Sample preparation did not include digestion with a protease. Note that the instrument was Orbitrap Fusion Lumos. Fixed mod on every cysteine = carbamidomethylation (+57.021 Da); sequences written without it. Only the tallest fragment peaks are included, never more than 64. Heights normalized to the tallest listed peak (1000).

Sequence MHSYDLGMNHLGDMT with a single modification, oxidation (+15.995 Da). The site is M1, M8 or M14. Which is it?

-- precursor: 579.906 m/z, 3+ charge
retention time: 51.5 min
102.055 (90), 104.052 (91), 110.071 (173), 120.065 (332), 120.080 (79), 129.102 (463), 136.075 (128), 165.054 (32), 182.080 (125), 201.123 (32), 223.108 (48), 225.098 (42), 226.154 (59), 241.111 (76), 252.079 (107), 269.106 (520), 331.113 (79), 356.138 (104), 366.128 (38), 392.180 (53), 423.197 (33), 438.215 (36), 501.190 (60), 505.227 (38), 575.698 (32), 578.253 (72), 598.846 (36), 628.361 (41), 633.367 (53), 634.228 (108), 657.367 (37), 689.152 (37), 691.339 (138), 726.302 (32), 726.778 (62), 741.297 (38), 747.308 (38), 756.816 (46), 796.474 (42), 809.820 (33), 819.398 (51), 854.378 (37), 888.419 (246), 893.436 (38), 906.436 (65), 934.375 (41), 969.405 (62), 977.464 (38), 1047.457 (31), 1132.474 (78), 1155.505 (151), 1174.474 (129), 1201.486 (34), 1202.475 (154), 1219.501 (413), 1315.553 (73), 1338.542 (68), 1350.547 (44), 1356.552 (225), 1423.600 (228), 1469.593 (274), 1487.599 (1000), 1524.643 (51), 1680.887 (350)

Fits M8, not M14: y3 at 366.128, b11 at 1315.553 and b13 at 1487.599. M8, not M1, is consistent with b2 at 269.106, b5 at 634.228 and y11 at 1219.501. The peptide is MHSYDLGM(ox)NHLGDMT, with the modification on M8.

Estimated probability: 0.98
Ions assigned:
- 102.055: y1-H2O
- 104.052: imm. M
- 110.071: imm. H
- 120.065: y1
- 136.075: imm. Y
- 225.098: internal HS
- 241.111: a2
- 269.106: b2
- 356.138: b3
- 366.128: y3
- 392.180: internal YDL
- 423.197: internal HLGD
- 501.190: b4-H2O
- 634.228: b5
- 726.302: y13-H2O^2
- 747.308: b6
- 809.820: b14^2
- 934.375: y8
- 1155.505: y11-CH4SO
- 1174.474: a10
- 1201.486: y11-H2O
- 1202.475: b10
- 1219.501: y11
- 1315.553: b11
- 1423.600: b13-CH4SO
- 1469.593: y13
- 1487.599: b13